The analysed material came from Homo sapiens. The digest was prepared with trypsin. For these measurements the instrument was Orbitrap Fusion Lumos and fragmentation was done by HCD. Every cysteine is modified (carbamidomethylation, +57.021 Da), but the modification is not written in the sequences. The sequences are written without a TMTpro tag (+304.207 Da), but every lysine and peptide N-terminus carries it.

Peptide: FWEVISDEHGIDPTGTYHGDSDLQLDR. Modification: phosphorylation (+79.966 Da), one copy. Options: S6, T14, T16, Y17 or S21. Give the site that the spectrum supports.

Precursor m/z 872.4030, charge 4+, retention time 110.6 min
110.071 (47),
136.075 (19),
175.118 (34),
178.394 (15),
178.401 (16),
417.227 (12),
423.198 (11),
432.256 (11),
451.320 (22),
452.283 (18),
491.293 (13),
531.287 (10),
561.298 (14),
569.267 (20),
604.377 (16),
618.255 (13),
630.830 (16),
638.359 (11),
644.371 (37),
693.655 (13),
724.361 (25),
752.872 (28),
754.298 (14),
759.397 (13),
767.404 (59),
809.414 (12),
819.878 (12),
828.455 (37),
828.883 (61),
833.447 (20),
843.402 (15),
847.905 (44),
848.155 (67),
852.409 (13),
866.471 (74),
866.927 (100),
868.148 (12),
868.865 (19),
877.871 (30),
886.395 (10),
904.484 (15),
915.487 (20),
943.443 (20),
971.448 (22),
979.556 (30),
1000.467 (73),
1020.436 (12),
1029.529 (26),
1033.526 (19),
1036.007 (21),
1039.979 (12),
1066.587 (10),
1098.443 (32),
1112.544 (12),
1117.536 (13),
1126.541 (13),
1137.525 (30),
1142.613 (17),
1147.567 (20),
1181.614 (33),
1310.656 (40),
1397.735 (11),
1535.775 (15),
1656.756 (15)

The modified site is S21, giving FWEVISDEHGIDPTGTYHGDS[+79.9663]DLQLDR. With the modification on S21 there is a fit to y10^2 at 618.255, y9 at 1098.443 and b17^2 at 1126.541; with it on Y17 there is not. Looking at y10^2 at 618.255, y9 at 1098.443 and b17^2 at 1126.541, the match is with S21, not with T16. Ion(s) y10^2 at 618.255, y9 at 1098.443 and b17^2 at 1126.541: match for S21, no match for T14.

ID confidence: 99%
Identified fragments:
110.071 → immonium H
136.075 → immonium Y
175.118 → y1
423.198 → HGID internal
452.283 → b1
531.287 → y4
569.267 → y10-H3PO4^2
618.255 → y10^2
638.359 → b2
644.371 → y5
724.361 → b9^2
752.872 → b10^2
759.397 → y6
767.404 → b3
809.414 → b11^2
828.883 → y15-H3PO4^2
847.905 → p-H3PO4^4
848.155 → p-H3PO4^4+i
866.471 → b4
866.927 → b12^2
868.148 → p-NH3^4
868.865 → y15-H2O^2
877.871 → y15^2
886.395 → y16-H3PO4^2
943.443 → y8-H3PO4
971.448 → y18-H3PO4^2
979.556 → b5
1000.467 → y9-H3PO4
1020.436 → y18^2
1036.007 → b16-H2O^2
1039.979 → y19-H3PO4^2
1066.587 → b6
1098.443 → y9
1117.536 → b17-H2O^2
1126.541 → b17^2
1137.525 → y10-H3PO4
1181.614 → b7
1310.656 → b8